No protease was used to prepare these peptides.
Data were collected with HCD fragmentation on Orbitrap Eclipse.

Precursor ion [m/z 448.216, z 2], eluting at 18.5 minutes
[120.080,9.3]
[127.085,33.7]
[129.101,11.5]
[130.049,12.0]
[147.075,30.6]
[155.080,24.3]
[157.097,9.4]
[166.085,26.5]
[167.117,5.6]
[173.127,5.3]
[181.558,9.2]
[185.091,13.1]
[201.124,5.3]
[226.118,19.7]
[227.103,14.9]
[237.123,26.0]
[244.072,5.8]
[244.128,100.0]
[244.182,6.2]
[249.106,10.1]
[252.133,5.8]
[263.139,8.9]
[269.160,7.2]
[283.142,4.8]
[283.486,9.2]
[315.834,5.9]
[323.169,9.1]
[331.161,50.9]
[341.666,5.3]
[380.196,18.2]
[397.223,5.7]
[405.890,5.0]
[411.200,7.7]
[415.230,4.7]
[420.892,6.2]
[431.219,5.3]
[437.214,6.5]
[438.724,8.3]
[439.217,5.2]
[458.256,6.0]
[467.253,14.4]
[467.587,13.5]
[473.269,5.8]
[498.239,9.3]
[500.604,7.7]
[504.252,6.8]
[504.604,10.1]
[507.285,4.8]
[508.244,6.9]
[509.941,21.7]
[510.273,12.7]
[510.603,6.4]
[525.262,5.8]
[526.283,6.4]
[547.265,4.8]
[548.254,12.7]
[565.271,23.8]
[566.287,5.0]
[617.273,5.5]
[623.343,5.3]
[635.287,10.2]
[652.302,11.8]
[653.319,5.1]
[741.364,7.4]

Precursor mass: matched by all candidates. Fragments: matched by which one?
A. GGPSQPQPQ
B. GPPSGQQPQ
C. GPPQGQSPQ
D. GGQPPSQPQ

C

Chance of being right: 99%
Peak labels: 127.085 = a2 | 130.049 = y1-NH3 | 147.075 = y1 | 155.080 = b2 | 157.097 = SP-CO internal | 185.091 = SP internal | 226.118 = y2-H2O | 227.103 = y2-NH3 | 244.128 = y2 | 252.133 = b3 | 323.169 = PPQ internal | 331.161 = y3 | 380.196 = b4 | 411.200 = PQGQ internal | 437.214 = b5 | 439.217 = p-H2O²⁺ | 547.265 = b6-H2O | 548.254 = b6-NH3 | 565.271 = b6 | 635.287 = b7-NH3 | 652.302 = b7